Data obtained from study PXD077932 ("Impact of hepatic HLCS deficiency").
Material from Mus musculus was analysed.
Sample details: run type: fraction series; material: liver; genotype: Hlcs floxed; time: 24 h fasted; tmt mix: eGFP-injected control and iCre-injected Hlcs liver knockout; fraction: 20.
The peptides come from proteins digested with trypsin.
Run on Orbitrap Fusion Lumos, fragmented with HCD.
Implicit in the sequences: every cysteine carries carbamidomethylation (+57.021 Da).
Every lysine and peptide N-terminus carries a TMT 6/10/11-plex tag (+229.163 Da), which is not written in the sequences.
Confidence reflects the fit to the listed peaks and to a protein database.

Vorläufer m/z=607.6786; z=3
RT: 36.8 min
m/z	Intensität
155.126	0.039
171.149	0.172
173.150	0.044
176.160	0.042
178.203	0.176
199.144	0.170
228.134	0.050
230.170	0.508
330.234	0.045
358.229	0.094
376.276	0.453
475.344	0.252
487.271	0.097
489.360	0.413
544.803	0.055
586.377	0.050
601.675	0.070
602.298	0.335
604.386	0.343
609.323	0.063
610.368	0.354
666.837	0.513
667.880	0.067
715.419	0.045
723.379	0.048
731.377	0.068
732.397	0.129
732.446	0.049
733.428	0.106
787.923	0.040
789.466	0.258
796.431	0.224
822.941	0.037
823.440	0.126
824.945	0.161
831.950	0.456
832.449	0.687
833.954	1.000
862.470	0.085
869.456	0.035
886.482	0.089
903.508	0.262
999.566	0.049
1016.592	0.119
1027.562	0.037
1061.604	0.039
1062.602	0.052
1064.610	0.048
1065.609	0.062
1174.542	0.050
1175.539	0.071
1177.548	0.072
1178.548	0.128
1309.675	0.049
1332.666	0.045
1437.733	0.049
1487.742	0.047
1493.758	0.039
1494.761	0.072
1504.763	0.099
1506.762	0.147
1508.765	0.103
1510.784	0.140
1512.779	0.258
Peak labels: 376.276 (y1) | 489.360 (y2) | 604.386 (y3) | 733.428 (y4) | 862.470 (y5) | 610.368 (y6(2+)) | 667.880 (y7(2+)) | 732.397 (y8(2+)) | 358.229 (b1) | 487.271 (b2) | 602.298 (b3) | 544.803 (b5(2+)) | 609.323 (b6(2+)) | 1332.666 (b7) | 666.837 (b7(2+)) | 723.379 (b8(2+)) | 586.377 (y3-18) | 715.419 (y4-18) | 330.234 (a1) | 601.675 (prec-18(3+)) | 731.377 (int. EDKE) | 230.170 (cleaved tag)
Shortlist:
1. QEDKEEDLK [0.99]
PTMs: only the fixed ones
Error: +0.2 ppm
Share of listed intensity explained: 40%
Protein: Translation initiation factor eIF2B subunit gamma (Eif2b3, B1AUN2)
Protein positions: 246-254
Protein's organism: Mus musculus
Measured neutral mass: 1820.014 Da